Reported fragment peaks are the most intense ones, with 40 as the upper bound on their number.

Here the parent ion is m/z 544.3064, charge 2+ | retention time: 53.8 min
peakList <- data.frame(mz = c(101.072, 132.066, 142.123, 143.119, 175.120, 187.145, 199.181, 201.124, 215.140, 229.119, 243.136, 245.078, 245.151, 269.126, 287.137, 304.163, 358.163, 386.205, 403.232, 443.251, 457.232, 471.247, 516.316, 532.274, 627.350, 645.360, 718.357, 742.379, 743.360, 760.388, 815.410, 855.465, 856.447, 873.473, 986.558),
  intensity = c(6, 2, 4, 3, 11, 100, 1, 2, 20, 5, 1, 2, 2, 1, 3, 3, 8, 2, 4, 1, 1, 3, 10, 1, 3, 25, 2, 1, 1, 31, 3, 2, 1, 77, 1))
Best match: TILDELVQ(deam)R
Estimated probability: 99%
Monoisotopic mass: 1086.5921 Da; Precursor error: +5.7 ppm; Bonds covered: 8 of 8; Protein match: UDP-glucuronosyltransferase 2B4 (UGT2B4, P06133); Position in protein: 41-49; Protein's organism: Homo sapiens; Neutral mass: 1086.598 Da; Order taken from the database: none
Peak identities: {"y1": 175.120, "a2": 187.145, "LD-CO internal": 201.124, "b2": 215.140, "LD internal": 229.119, "EL internal": 243.136, "DE internal": 245.078, "y2-NH3": 287.137, "y2": 304.163, "LDE internal": 358.163, "y3-NH3": 386.205, "y3": 403.232, "b4": 443.251, "DELV internal": 457.232, "ILDE internal": 471.247, "y4": 516.316, "y5-H2O": 627.350, "y5": 645.360, "y6-H2O": 742.379, "y6-NH3": 743.360, "y6": 760.388, "y7-H2O": 855.465, "y7-NH3": 856.447, "y7": 873.473, "y8": 986.558}

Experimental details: Sample origin: Homo sapiens. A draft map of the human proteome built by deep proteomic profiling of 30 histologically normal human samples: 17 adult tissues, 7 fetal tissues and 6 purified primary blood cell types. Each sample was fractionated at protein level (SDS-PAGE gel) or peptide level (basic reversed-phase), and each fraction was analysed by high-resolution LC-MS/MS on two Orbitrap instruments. Recorded for this sample: clinical group: histologically normal; time: adult; material: liver; extract: basic reversed-phase peptide fractionation; method: basic reversed-phase fractionation, LTQ Orbitrap Velos; fraction: 02. Digestion enzyme: trypsin. The experiment used HCD for fragmentation.